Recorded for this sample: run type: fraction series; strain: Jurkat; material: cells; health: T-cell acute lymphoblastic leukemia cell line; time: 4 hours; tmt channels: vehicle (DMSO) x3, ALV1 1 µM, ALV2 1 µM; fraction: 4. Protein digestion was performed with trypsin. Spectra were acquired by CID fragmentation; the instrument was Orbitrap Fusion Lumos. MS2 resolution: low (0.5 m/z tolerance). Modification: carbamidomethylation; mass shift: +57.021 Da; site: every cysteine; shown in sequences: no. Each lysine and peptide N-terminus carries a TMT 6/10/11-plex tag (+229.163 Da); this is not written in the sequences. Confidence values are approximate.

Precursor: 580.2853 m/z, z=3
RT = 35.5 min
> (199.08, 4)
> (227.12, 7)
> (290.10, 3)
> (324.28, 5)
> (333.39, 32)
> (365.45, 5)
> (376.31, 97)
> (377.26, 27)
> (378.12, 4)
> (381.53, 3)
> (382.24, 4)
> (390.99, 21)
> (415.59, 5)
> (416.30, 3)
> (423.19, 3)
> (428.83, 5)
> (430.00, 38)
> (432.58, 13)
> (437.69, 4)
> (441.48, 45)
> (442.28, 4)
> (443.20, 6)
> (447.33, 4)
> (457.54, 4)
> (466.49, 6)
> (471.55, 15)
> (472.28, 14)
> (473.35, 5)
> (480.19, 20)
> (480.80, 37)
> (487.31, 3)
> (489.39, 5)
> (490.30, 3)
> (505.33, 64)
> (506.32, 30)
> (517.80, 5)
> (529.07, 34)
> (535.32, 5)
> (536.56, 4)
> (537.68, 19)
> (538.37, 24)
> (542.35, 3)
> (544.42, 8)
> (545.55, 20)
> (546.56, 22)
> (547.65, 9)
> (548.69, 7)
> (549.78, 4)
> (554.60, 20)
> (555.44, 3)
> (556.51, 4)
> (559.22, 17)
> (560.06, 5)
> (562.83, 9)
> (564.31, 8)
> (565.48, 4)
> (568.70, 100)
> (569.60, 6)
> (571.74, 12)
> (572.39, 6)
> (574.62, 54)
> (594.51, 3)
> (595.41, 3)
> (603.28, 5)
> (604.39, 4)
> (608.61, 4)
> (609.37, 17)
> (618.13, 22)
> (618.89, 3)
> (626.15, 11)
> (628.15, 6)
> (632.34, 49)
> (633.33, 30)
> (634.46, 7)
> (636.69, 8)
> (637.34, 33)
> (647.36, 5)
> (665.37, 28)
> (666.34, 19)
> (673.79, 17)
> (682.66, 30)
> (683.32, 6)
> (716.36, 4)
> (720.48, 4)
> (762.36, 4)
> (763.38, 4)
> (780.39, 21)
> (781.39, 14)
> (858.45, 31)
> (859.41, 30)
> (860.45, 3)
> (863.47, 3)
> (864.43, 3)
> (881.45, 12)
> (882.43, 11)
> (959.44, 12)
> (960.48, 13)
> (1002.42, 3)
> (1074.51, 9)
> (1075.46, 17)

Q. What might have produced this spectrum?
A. LECPETDCEK (confidence 99%)

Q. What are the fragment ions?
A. 333.39 = y(3)++, 376.31 = y(1), 377.26 = y(1) 13C, 390.99 = y(4)++, 430.00 = b(5)++, 441.48 = y(5)++, 472.28 = b(2), 473.35 = b(2) 13C, 480.19 = b(6)++, 487.31 = y(2)-H2O, 505.33 = y(2), 537.68 = b(7)++, 554.60 = y(7)++, 574.62 = precursor-H2O+++, 618.13 = b(8)++, 632.34 = b(3), 647.36 = y(3)-H2O, 665.37 = y(3), 682.66 = b(9)++, 762.36 = y(4)-H2O, 763.38 = y(4)-NH3, 780.39 = y(4), 858.45 = b(5), 863.47 = y(5)-H2O, 881.45 = y(5), 959.44 = b(6), 1074.51 = b(7)

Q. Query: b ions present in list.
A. b2, b3, b5, b6, b7, b8 and b9.

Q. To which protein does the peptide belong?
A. Interferon-induced protein with tetratricopeptide repeats 5 (IFIT5, Q13325), residues 135 to 144.

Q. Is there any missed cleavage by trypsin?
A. The peptide contains none.

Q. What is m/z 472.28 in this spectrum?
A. The signal at m/z 472.28 is annotated b(2): the first 2 residues (LE), charge 1+.